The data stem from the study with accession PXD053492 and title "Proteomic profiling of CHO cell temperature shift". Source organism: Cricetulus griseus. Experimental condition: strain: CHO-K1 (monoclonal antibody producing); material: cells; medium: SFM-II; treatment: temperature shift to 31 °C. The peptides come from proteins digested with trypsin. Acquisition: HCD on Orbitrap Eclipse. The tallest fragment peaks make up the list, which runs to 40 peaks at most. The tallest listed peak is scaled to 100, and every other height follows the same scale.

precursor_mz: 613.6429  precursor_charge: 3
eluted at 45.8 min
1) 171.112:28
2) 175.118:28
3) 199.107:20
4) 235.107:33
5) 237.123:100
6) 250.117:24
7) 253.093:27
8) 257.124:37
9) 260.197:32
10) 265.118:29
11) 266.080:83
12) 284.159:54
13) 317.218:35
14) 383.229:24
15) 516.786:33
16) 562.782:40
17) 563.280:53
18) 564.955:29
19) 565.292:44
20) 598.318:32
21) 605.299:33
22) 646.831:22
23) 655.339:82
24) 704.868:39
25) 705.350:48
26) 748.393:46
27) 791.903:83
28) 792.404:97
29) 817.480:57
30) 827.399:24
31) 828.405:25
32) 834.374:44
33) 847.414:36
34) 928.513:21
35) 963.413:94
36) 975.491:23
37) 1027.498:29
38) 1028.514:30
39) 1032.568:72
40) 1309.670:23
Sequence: GAQSSVNYSQGSLKDAVK
Conf.: 90%
Modified residues: none | Monoisotopic mass: 1837.9170 Da | Share of listed intensity explained: 42% | Backbone bonds with an ion: 8 of 17
Peak labels:
y15(2+) isotope 792.404
y15(2+) 791.903
y12(2+) 655.339
y10 1032.568
y8 817.480
y14(2+) 748.393
y13(2+) 704.868
b3 257.124
y16-17(2+) 847.414
y3 317.218
y10(2+) 516.786
y11(2+) 598.318
y12 1309.670
y12-17(2+) 646.831
y9-17 928.513